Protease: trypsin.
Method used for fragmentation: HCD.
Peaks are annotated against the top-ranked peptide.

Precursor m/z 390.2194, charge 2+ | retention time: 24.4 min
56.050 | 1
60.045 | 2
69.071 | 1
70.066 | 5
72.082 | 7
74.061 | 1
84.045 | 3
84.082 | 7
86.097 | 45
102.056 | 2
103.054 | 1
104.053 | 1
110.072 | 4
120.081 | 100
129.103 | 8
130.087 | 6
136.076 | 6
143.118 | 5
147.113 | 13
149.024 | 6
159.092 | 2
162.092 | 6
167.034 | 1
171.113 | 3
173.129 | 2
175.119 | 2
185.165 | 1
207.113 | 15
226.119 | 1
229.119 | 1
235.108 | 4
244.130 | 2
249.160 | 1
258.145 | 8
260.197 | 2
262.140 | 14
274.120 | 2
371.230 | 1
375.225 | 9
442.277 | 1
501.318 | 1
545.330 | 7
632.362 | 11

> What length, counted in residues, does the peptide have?
The peptide has 7 residues.

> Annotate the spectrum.
147.11 [y1+ +K] | 262.14 [y2+ +D] | 375.23 [y3+ +I] | 545.33 [y5+ +GI] | 632.36 [y6+ +S] | 235.11 [b2+ +FS] | 129.10 [y1-H2O+] | 130.09 [y1-NH3+] | 244.13 [y2-H2O+] | 274.12 [b3-H2O+] | 207.11 [a2+] | 143.12 [internal GI-CO] | 171.11 [internal GI] | 229.12 [internal ID] | 258.15 [internal SGI] | 371.23 [internal SGII] | 60.05 [Imm-S] | 84.08 [Imm-K-NH3] | 86.10 [Imm-L/I] | 120.08 [Imm-F]

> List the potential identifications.
FSGIIDK
Confidence: 99%